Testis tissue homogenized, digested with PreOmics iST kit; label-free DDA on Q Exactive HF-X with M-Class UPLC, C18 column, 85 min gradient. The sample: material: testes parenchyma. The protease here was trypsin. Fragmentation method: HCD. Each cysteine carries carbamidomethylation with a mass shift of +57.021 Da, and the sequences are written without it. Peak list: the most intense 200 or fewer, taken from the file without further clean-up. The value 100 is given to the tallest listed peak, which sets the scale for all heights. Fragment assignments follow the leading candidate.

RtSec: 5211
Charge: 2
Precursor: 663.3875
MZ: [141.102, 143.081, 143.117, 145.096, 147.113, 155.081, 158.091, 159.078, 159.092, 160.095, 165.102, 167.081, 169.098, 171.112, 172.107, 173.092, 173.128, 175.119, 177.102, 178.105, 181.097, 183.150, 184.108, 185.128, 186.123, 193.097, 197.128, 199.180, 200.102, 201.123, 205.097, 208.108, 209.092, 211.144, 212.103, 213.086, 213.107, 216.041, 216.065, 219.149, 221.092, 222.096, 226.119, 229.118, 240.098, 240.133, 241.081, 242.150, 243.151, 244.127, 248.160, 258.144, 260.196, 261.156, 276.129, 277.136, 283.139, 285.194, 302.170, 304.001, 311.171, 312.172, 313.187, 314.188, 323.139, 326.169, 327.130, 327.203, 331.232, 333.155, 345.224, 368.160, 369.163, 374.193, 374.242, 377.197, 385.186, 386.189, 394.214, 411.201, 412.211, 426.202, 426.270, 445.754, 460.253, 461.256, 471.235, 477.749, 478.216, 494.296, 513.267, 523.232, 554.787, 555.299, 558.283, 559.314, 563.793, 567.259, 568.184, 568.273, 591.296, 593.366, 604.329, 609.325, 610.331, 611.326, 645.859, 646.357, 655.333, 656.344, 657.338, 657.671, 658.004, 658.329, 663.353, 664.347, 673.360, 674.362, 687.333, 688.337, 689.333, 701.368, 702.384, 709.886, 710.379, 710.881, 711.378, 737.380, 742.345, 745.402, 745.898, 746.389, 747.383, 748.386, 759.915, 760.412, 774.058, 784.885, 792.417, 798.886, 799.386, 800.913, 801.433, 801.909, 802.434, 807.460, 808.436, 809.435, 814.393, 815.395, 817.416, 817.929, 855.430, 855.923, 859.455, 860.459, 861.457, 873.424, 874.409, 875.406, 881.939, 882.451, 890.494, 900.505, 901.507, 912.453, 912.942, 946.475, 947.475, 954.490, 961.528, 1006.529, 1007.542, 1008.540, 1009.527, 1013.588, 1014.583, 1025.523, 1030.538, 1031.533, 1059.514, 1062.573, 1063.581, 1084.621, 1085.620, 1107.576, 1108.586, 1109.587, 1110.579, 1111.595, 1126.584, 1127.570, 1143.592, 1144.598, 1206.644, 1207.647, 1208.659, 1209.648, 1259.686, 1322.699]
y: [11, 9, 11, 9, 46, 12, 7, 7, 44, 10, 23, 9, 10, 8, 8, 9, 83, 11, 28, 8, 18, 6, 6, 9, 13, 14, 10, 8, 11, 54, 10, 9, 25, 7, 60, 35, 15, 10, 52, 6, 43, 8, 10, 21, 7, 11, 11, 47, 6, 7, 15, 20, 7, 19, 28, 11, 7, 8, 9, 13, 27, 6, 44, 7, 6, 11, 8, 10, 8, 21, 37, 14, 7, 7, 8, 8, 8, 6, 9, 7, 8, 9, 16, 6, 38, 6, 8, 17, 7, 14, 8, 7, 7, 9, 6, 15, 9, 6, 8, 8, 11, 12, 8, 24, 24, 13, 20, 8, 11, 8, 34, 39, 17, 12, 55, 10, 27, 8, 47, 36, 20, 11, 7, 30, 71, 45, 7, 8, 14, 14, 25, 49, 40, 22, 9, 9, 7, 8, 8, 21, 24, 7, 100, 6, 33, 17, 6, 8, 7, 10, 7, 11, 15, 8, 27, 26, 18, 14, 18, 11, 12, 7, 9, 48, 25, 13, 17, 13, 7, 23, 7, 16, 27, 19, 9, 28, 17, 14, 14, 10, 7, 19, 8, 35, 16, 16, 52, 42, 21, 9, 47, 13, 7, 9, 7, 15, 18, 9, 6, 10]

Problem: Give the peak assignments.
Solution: 147.113 y1+ +K, 478.216 y4+ +SED, 591.296 y5+ +L, 801.433 y7+ +PL, 900.505 y8+ +V, 1013.588 y9+ +I, 1084.621 y10+ +A, 143.081 b2+ +AA, 242.150 b3+ +V, 313.187 b4+ +A, 426.270 b5+ +I, 244.127 y2-H2O+, 285.194 a4+, 243.151 b3+ iso1, 314.188 b4+ iso1, 802.434 y7+ iso1, 901.507 y8+ iso1, 1014.583 y9+ iso1, 1085.620 y10+ iso1

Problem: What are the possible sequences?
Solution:
1. AAVAIVPLLSEDK - 99%
Probable second peptide in the scan: TVTAM[Oxidation]DVVYALK, 2+, precursor 663.85. Ions: 201.123 b2+, 260.196 y2+, 302.170 b3+, 331.232 y3+, 494.296 y4+, 593.366 y5+, 807.460 y7+, 954.490 y8+, 1126.584 y10+